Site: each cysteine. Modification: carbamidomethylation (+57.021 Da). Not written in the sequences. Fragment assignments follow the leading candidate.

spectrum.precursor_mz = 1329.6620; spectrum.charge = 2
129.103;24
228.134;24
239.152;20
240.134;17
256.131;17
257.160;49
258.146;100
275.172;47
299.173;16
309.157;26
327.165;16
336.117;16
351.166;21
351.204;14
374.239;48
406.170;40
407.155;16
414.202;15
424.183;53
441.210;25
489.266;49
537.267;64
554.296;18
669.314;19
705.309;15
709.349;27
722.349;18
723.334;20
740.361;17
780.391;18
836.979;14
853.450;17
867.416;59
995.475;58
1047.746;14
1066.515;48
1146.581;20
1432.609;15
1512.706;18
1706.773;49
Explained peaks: y1-H2O = 129.103 | a3 = 228.134 | b3 = 256.131 | y2-H2O = 257.160 | y2-NH3 = 258.146 | y2 = 275.172 | a4 = 299.173 | b4-H2O = 309.157 | b4 = 327.165 | internal GYD = 336.117 | y3 = 374.239 | internal AGYD = 407.155 | b5-NH3 = 424.183 | b5 = 441.210 | y4 = 489.266 | b6-NH3 = 537.267 | b6 = 554.296 | b7 = 669.314 | y6 = 709.349 | b8-H2O = 722.349 | b8-NH3 = 723.334 | b8 = 740.361 | y7 = 780.391 | b9 = 853.450 | y8 = 867.416 | y10 = 995.475 | y11 = 1066.515 | b12 = 1146.581 | y15 = 1512.706
First choice: GPTANIDAIVGHEGFLAGASAGYDVQK, almost certain
Modifications: none; Calculated mass: 2657.3085 Da; Cleavages seen: 16 of 26; Neutral mass: 2657.309 Da

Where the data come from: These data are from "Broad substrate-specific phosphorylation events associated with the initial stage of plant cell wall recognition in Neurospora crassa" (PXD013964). Material from Neurospora crassa was analysed. Recorded for this sample: strain: FGSC 2489; genotype: wild type; medium: Vogel's salts, pre-grown on 2% sucrose; treatment: D-xylose; dose: 2 mM; time: 2 minute. Proteins were proteolysed with trypsin. MS used: Q Exactive.